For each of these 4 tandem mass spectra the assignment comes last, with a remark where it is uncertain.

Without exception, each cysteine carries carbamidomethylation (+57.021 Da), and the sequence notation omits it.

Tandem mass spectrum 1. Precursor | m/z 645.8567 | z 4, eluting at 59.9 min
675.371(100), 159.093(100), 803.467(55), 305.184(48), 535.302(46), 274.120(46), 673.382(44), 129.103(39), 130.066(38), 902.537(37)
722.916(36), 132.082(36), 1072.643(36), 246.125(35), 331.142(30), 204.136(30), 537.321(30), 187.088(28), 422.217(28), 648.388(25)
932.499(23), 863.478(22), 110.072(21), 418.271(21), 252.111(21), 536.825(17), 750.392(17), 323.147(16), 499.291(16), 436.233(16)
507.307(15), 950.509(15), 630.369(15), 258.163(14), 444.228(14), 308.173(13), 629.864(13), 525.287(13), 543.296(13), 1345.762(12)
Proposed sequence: VAHNILSGASWVSWGLVKGAEITGK
Est. probability: 99%
Precursor mass error: +4.5 ppm
Matched intensity: 83%
Protein's organism: Homo sapiens
Order taken from the database: V1-H3, S7-A9, G15-L16, G19-E21, G24-K25
Annotated peaks:
y7: 675.371
W immonium: 159.093
y8: 803.467
y3: 305.184
b5: 535.302
internal SW: 274.120
y13²⁺: 673.382
y1-H2O: 129.103
y9: 902.537
y14²⁺: 722.916
y11: 1072.643
internal SW-CO: 246.125
internal SWG: 331.142
y2: 204.136
b4: 422.217
b6: 648.388
b10-H2O: 932.499
b9: 863.478
H immonium: 110.072
y4: 418.271
internal HN: 252.111
y11²⁺: 536.825
internal AHN: 323.147
internal AHNI: 436.233
a5: 507.307
b10: 950.509
y12²⁺ 13C: 630.369
internal ASWV: 444.228
b3: 308.173
y12²⁺: 629.864
y13: 1345.762

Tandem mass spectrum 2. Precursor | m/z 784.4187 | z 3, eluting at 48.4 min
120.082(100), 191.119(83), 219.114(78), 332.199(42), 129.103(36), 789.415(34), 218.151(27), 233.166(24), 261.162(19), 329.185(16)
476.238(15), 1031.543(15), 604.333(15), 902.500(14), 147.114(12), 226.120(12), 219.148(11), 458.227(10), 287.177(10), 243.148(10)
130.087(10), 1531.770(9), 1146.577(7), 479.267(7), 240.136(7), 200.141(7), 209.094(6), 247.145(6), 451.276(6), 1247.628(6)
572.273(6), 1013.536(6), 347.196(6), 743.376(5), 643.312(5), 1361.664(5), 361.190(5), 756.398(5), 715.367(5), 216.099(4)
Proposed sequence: AFLFVNKGLNTDELGQKEEAK
Est. probability: 99%
Precursor mass error: +7.4 ppm
Matched intensity: 90%
Protein's organism: Homo sapiens
Order taken from the database: A1-F2, V5-K7, G8-L9, G15-Q16
Annotated peaks:
F immonium: 120.082
a2: 191.119
b2: 219.114
b3: 332.199
y1-H2O: 129.103
y7: 789.415
y2: 218.151
internal FL-CO: 233.166
internal FL: 261.162
y3-H2O: 329.185
y4: 476.238
y9: 1031.543
y5: 604.333
y8: 902.500
y1: 147.114
y4-H2O: 458.227
internal NK: 243.148
y1-NH3: 130.087
y14: 1531.770
y10: 1146.577
b4: 479.267
y2-H2O: 200.141
internal FV: 247.145
a4: 451.276
y11: 1247.628
y9-H2O: 1013.536
y3: 347.196
y12: 1361.664
internal FVN: 361.190
y6-NH3: 715.367
internal NT: 216.099

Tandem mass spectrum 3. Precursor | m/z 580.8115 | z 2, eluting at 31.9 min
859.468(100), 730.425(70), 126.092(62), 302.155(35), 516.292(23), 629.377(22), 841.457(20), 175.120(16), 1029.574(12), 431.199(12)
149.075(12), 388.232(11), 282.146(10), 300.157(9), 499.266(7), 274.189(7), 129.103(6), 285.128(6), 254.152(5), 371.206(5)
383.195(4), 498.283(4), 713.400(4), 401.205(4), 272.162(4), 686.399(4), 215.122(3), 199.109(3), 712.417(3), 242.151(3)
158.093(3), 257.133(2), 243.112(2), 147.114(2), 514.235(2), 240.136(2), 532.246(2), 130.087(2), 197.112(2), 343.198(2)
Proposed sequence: (ac)-MKETLQNVR
Est. probability: 50%
Not ruled out: MK(ac)ETLQNVR (confidence 50%)
The site of the modification is ambiguous.
Protein's organism: Homo sapiens
Annotated peaks, assuming the first:
y7: 859.468
y6: 730.425
b2: 302.155
y4: 516.292
y5: 629.377
y7-H2O: 841.457
y1: 175.120
b3: 431.199
y3: 388.232
y4-NH3: 499.266
y2: 274.189
b2-NH3: 285.128
y3-NH3: 371.206
y4-H2O: 498.283
y6-NH3: 713.400
y6-H2O: 712.417
internal LQ: 242.151
y1-NH3: 158.093
internal QN: 243.112
b4-H2O: 514.235
b4: 532.246
internal TLQ: 343.198

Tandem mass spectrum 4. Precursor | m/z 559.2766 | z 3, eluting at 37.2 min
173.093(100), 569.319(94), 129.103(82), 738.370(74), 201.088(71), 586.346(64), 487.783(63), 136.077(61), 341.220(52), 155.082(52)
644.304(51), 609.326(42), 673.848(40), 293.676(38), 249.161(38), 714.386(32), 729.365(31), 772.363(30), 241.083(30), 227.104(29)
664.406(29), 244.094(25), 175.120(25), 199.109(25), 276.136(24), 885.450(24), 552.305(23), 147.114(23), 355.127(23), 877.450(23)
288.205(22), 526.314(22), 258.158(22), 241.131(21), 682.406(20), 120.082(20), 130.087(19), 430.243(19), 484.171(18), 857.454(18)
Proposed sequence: AEEENEFQIPGRTR
Est. probability: 99%
Precursor mass error: +7.0 ppm
Matched intensity: 55%
Protein's organism: Homo sapiens
Order taken from the database: A1-E2, F7-I9, P10-T13
Annotated peaks:
a2: 173.093
y5-NH3: 569.319
y12²⁺: 738.370
b2: 201.088
y5: 586.346
y8²⁺: 487.783
internal PG: 155.082
y10²⁺: 609.326
y11²⁺: 673.848
y5²⁺: 293.676
y12-H2O²⁺: 729.365
internal EN: 244.094
y1: 175.120
internal FQ: 276.136
y9²⁺: 552.305
y2-H2O: 258.158
y6-NH3: 682.406
F immonium: 120.082

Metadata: The sample material stems from Homo sapiens. The protease here was trypsin. MS/MS fragmentation: HCD.